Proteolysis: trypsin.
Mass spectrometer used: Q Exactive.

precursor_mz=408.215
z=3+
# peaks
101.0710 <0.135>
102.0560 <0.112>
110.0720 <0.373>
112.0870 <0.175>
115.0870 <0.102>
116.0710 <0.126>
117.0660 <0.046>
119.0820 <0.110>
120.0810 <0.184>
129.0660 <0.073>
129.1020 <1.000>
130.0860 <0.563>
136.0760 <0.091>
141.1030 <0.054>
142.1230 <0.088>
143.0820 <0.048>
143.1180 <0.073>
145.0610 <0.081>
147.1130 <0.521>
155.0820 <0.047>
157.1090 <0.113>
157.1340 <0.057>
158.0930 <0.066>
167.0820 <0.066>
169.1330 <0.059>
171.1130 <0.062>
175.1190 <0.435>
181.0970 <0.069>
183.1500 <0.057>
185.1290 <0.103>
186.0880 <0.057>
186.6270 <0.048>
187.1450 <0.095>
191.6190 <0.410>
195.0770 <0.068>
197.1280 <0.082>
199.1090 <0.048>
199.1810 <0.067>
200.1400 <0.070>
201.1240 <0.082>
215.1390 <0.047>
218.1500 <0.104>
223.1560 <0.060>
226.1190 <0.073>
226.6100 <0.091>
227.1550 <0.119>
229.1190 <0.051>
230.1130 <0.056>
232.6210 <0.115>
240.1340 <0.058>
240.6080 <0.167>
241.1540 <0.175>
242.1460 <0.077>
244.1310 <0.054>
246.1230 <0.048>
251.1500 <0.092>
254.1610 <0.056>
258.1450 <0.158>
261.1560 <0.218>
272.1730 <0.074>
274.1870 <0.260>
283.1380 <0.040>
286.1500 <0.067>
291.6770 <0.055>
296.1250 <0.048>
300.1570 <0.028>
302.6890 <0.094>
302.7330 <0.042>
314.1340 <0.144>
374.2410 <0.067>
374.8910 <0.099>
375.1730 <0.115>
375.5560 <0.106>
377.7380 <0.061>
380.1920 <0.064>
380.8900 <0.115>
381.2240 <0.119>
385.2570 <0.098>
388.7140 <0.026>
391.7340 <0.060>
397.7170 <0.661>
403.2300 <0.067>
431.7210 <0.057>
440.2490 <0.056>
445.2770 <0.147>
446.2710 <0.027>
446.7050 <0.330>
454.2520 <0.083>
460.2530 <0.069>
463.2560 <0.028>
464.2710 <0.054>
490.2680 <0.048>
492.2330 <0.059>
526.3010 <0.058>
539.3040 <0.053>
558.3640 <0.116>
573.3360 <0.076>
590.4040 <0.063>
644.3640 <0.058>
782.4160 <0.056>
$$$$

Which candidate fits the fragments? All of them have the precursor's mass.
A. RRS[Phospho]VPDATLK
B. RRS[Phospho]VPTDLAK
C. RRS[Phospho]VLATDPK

The answer is B. A count of matched b and y ions gives 4 for A, 6 for B and 4 for C.

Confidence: 99%
Identified fragments:
imm(R-NH3) 112.0870
y1-H2O 129.1020
y1-NH3 130.0860
y1 147.1130
b2(2+) 157.1090
b3-H3PO4(2+) 191.6190
y2-H2O 200.1400
y2-NH3 201.1240
y2 218.1500
b3(2+) 240.6080
b4-H3PO4(2+) 241.1540
internal PTD-H2O 296.1250
internal DLA 300.1570
internal PTD 314.1340
precursor-H3PO4(3+) 375.5560
b6-H2O(2+) 380.1920
b7-H3PO4(2+) 397.7170
b7(2+) 446.7050
y6 644.3640